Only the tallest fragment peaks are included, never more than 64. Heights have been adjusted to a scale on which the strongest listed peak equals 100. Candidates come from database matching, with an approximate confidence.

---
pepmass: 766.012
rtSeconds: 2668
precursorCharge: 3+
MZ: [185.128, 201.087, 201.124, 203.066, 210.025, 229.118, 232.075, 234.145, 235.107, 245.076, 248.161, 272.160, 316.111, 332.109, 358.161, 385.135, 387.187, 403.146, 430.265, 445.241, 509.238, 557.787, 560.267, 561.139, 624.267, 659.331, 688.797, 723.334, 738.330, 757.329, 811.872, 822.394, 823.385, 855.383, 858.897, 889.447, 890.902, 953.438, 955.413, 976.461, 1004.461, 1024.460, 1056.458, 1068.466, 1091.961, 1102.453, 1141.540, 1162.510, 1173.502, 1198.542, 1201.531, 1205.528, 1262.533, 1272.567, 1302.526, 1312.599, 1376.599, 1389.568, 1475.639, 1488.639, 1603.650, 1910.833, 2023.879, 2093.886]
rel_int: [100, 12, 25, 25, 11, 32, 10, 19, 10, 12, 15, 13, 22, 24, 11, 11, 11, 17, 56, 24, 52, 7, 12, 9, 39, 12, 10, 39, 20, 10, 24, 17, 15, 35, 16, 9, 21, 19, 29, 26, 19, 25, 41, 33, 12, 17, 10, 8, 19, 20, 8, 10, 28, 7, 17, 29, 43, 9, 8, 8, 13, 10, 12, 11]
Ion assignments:
* 185.128 = b2+
* 201.087 = internal-EA
* 203.066 = internal-SD
* 235.107 = internal-SF
* 245.076 = internal-DE
* 248.161 = y2+
* 272.160 = b3+
* 316.111 = internal-DEA
* 332.109 = internal-SDE
* 387.187 = b4+
* 403.146 = internal-ASDE
* 445.241 = y5-CH4SO+
* 509.238 = y5+
* 560.267 = y6-CH4SO+
* 624.267 = y6+
* 659.331 = y7-CH4SO+
* 688.797 = y13++
* 723.334 = y7+
* 738.330 = y14++
* 811.872 = y15++
* 822.394 = y8+
* 823.385 = y16-CH4SO++
* 855.383 = y16++
* 858.897 = y17-CH4SO++
* 889.447 = y9-CH4SO+
* 890.902 = y17++
* 953.438 = y9+
* 955.413 = y18++
* 1024.460 = y20-CH4SO++
* 1056.458 = y20++
* 1068.466 = y10+
* 1091.961 = y21++
* 1198.542 = y12-CH4SO+
* 1205.528 = y11+
* 1262.533 = y12+
* 1312.599 = y13-CH4SO+
* 1376.599 = y13+
* 1475.639 = y14+
* 2093.886 = y20-H2O+
Plausible peptides:
- LASDEASFVNGHDMVVDGGM[Oxidation]TK [high]
Intensity explained: 70%
Bond coverage: 18 of 21
Species: Sordaria macrospora
Observed mass: 2295.014 Da
Specificity: one end was not made by the enzyme
Residues whose order the peaks leave open: G18-M20, T21-K22

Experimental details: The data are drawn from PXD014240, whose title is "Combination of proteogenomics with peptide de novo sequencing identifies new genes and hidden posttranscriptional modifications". Sample origin: Sordaria macrospora. Sample details: strain: R19027 (wild type); genotype: wild type; genome: PRJNA391581; material: mycelium; time: 7 days; medium: BMM liquid medium; method: trypsin digestion, pH 8. The proteins were cleaved with trypsin.